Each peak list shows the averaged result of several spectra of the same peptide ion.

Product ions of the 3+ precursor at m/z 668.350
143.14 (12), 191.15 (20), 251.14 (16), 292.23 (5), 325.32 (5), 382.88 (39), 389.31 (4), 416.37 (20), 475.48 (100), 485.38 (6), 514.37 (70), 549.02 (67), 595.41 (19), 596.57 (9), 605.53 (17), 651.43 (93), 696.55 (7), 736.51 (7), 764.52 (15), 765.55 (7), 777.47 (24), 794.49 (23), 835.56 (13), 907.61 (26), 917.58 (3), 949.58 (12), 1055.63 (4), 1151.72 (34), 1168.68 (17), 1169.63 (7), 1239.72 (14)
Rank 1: RELDHLANFLQAAVDYK
Assignment confidence: firm, 99%
PTMs: none
Formula: C90H139N25O27
Monoisotopic mass: 2002.0272 Da
Peak labels:
595.41,y5
794.49,y7 +QA
907.61,y8 +L
1168.68,y10 +NF
1239.72,y11 +A
514.37,b4
651.43,b5 +H
764.52,b6 +L
382.88,b6++
835.56,b7 +A
949.58,b8 +N
475.48,b8++
549.02,b9++ +F
605.53,b10++ +L
292.23,y2-H2O
777.47,y7-NH3
596.57,y5 M+1
765.55,b6 M+1
1169.63,y10 M+1

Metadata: Species: Zea mays. The technique used to fragment the peptides was HCD. The fragment scans are low resolution (about ±0.5 m/z).